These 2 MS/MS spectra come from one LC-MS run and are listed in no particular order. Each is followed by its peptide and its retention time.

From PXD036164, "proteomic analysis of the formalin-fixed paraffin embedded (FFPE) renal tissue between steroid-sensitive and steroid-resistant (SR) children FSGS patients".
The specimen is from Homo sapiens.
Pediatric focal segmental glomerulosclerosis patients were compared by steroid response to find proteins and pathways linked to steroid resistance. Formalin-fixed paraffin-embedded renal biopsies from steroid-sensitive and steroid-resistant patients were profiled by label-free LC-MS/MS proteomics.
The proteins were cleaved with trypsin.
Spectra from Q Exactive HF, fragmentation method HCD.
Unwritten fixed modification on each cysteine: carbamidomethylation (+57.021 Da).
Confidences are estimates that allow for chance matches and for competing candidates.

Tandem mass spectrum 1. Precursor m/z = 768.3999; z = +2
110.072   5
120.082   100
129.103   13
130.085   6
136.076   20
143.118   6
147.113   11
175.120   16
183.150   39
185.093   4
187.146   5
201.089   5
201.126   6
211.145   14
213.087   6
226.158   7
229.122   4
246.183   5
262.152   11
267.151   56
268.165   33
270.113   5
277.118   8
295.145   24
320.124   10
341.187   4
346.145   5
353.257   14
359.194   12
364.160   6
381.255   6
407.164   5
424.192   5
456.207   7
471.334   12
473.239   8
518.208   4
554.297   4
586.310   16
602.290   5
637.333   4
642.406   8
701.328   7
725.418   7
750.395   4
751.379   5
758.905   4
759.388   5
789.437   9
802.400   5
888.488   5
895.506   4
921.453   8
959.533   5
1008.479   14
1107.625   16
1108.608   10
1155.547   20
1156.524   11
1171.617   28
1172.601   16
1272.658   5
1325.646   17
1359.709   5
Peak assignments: 120.082 = immonium F; 183.150 = a2; 268.165 = b3; 1155.547 = y10; 136.076 = immonium Y; 1325.646 = y12; 353.257 = a4; 1008.479 = y9; 211.145 = b2; 129.103 = y1-H2O; 359.194 = y3; 147.113 = y1; 921.453 = y8; 473.239 = y4; 456.207 = y4-NH3; 130.085 = y1-NH3; 381.255 = b4; 213.087 = int PD; 759.388 = precursor-H2O++; 602.290 = y5; 424.192 = y7-NH3++; 341.187 = y3-H2O; 185.093 = int PD-CO
Peptide matches:
#1 PIGIFSGYVENPDK (firm, 99%)
Eluted at 38.6 min

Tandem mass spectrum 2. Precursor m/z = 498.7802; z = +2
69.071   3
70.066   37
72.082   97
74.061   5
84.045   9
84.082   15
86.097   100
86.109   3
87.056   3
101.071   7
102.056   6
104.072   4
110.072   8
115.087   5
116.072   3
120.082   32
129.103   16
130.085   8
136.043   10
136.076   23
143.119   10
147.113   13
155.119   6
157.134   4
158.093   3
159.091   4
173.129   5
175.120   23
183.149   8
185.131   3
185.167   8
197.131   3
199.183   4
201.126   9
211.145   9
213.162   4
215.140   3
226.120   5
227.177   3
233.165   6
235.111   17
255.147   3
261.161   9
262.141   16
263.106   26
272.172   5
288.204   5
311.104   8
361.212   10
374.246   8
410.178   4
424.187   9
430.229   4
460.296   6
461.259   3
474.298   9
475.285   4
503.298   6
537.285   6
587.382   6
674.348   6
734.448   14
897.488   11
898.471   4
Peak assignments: 86.097 = immonium L/I; 72.082 = immonium V; 120.082 = immonium F; 263.106 = b2; 235.111 = a2; 129.103 = y1-H2O; 262.141 = y2; 84.082 = immonium K-NH3; 734.448 = y6; 147.113 = y1; 897.488 = y7; 361.212 = y3; 474.298 = y4; 261.161 = int FL; 374.246 = int FLL; 185.167 = int LV-CO; 130.085 = y1-NH3; 587.382 = y5; 233.165 = int FL-CO; 199.183 = int LL-CO; 410.178 = b3; 213.162 = int LV; 227.177 = int LL
Peptide matches:
#1 VM[Dioxidation]FLLVDK (good, 90%)
Eluted at 37.1 min